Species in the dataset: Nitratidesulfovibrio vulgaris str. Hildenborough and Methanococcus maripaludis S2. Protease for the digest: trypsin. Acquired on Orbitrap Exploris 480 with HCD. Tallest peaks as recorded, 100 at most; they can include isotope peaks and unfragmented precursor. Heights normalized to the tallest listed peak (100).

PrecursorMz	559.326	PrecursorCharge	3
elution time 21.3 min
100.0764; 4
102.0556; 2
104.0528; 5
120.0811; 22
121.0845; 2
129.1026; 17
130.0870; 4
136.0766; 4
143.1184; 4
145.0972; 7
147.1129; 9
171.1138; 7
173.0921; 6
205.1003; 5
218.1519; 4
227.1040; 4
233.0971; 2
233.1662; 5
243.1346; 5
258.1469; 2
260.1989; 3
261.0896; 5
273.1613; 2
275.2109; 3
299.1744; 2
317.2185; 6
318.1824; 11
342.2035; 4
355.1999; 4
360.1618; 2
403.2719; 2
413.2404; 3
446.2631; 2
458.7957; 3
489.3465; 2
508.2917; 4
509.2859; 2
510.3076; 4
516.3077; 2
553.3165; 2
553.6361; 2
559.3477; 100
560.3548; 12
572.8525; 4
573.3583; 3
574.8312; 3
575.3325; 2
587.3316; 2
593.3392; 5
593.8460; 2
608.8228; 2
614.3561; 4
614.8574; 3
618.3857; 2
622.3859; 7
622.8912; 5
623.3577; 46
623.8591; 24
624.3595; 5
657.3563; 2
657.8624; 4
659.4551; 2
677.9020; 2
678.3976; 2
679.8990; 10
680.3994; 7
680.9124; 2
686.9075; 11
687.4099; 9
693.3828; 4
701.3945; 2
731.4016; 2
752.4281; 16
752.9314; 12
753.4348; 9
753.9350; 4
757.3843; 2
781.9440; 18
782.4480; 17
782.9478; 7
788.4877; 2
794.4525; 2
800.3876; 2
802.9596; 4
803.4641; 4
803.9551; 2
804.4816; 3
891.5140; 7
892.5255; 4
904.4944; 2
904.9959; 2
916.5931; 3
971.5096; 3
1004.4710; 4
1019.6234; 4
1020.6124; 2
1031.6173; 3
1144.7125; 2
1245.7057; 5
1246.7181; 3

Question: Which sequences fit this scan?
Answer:
* LGFLPEKSSVETIKK	99%

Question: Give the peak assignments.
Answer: 102.0556 -> E immonium, 120.0811 -> F immonium, 121.0845 -> F immonium M+1, 129.1026 -> y1-H2O+, 130.0870 -> y1-NH3+, 143.1184 -> a2+, 147.1129 -> y1+, 171.1138 -> b2+, 227.1040 -> internal PE, 258.1469 -> internal EK, 275.2109 -> y2+, 318.1824 -> b3+, 355.1999 -> internal PEK, 446.2631 -> y8++, 489.3465 -> y4+, 510.3076 -> y9++, 553.3165 -> precursor-H2O+++, 574.8312 -> y10++, 575.3325 -> y10++ M+1, 614.3561 -> y11-H2O++, 614.8574 -> y11-H2O++ M+1, 618.3857 -> y5+, 623.3577 -> y11++, 623.8591 -> y11++ M+1, 624.3595 -> y11++ M+2, 657.3563 -> b6+, 679.8990 -> y12++, 680.3994 -> y12++ M+1, 701.3945 -> b13++, 781.9440 -> y14++, 782.4480 -> y14++ M+1, 782.9478 -> y14++ M+2, 804.4816 -> y7+, 891.5140 -> y8+, 892.5255 -> y8+ M+1, 1019.6234 -> y9+, 1245.7057 -> y11+, 1246.7181 -> y11+ M+1

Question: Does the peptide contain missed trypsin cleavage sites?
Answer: The sequence shows 2: after K7 and K14.